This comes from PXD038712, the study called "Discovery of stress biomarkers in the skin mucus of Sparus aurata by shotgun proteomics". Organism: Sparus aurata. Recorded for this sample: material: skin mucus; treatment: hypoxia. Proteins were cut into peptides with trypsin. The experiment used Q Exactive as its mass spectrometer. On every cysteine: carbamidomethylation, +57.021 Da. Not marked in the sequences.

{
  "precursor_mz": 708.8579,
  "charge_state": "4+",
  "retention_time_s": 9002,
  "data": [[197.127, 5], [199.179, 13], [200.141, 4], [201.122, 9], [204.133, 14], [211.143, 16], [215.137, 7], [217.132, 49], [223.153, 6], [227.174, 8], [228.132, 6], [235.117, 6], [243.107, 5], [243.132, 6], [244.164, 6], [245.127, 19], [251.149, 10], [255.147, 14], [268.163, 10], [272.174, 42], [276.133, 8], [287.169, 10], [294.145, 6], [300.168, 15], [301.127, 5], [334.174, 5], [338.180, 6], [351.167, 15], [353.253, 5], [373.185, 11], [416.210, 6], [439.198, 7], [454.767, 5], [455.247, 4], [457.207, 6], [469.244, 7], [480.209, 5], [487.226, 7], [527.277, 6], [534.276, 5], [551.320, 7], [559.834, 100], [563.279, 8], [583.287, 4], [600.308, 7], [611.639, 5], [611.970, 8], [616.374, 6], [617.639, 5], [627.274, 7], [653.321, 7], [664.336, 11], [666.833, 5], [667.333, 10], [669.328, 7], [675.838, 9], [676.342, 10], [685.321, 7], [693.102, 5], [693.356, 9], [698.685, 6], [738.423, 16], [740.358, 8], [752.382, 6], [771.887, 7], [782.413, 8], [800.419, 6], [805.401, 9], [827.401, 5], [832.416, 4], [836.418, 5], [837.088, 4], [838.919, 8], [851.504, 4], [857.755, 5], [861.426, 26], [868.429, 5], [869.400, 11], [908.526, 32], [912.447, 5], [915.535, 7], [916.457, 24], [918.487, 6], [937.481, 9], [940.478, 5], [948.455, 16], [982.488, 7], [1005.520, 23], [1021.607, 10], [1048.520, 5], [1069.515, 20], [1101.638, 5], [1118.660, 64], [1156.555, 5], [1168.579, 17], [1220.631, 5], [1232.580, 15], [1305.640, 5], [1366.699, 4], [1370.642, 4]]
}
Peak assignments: [(217.132, "a2"), (245.127, "b2"), (276.133, "y2-H2O"), (287.169, "y3-CH4SO"), (294.145, "y2"), (338.180, "int SLH"), (351.167, "y3"), (373.185, "b3"), (416.210, "y4-CH4SO"), (469.244, "b8++"), (480.209, "y4"), (487.226, "b4"), (527.277, "int PASSAL"), (534.276, "b15+++"), (563.279, "y5-CH4SO"), (583.287, "b5-NH3"), (600.308, "b5"), (617.639, "b17+++"), (627.274, "y5"), (653.321, "y11-CH4SO++"), (666.833, "b13-H2O++"), (669.328, "b6-H2O"), (675.838, "b13++"), (676.342, "b13++ isotope"), (685.321, "y11++"), (740.358, "y6"), (782.413, "b7-H2O"), (800.419, "b7"), (805.401, "y7-CH4SO"), (869.400, "y7"), (912.447, "y24+++"), (916.457, "y17-CH4SO++"), (918.487, "y8-CH4SO"), (937.481, "b8"), (948.455, "y17++"), (982.488, "y8"), (1005.520, "y9-CH4SO"), (1069.515, "y9"), (1168.579, "b21-NH3++"), (1232.580, "y10"), (1305.640, "y11-CH4SO")]
Leading candidate: PFQNLSLHPASSALHYSIELFEGM[Oxidation]K
Conf.: 0.99
PTMs: oxidation on M24 | Molecular formula: C129H194N32O38S | Mass error: +2.6 ppm | Matched intensity: 40% | Cleavages seen: 18 of 24 | Protein match: Branched-chain-amino-acid aminotransferase (BCAT2, A0A671XD21) | Protein positions: 127-151 | Measured neutral mass: 2831.402 Da | Order taken from the database: S6-L7, P9-A13, M24-K25